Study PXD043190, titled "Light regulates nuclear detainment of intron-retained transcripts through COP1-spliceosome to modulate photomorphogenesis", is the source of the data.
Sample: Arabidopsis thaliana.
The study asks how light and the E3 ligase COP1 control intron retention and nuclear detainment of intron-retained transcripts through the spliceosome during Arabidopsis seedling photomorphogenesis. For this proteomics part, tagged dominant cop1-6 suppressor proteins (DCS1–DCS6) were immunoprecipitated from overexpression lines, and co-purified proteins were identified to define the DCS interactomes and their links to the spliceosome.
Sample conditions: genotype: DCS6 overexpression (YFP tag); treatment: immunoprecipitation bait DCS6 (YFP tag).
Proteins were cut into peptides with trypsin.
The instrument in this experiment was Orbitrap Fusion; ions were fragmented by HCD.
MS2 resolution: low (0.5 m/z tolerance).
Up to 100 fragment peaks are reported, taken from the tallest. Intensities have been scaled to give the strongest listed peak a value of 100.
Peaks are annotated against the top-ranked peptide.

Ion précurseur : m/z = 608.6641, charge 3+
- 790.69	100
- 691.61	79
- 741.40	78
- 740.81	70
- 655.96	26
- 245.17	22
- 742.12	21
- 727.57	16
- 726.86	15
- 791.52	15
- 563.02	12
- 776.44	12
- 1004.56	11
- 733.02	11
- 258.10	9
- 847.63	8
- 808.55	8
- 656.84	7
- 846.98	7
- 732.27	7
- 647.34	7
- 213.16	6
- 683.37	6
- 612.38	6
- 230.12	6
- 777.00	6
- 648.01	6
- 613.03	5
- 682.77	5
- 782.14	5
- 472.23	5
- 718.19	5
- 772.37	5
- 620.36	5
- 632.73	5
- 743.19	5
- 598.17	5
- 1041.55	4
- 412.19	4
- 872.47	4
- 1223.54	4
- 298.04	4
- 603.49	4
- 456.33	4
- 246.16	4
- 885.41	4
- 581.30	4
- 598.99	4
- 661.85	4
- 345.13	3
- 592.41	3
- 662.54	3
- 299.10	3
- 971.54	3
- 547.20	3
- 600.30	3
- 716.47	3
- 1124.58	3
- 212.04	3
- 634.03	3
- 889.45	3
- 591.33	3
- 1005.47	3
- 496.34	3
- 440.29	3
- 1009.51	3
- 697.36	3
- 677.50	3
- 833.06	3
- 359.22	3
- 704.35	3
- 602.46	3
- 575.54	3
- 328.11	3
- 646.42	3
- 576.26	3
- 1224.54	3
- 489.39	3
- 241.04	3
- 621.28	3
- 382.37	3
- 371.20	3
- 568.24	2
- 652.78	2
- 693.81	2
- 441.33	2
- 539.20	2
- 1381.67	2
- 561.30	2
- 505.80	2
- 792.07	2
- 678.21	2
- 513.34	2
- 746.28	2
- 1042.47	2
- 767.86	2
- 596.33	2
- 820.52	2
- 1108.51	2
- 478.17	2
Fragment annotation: 230.12 [a2] | 245.17 [y2] | 258.10 [b2] | 472.23 [b4] | 655.96 [b11++] | 691.61 [b12++] | 740.81 [b13++] | 772.37 [b6] | 790.69 [b14++] | 885.41 [b7] | 1041.55 [b8] | 1042.47 [b8 isotope] | 1381.67 [b12]
Likeliest peptide: WAVDHYIRPGDAVVLL
Estimated confidence: tentative, 50%
Other contenders: WAVDHYIRPGDAVVIL (tentative, 50%)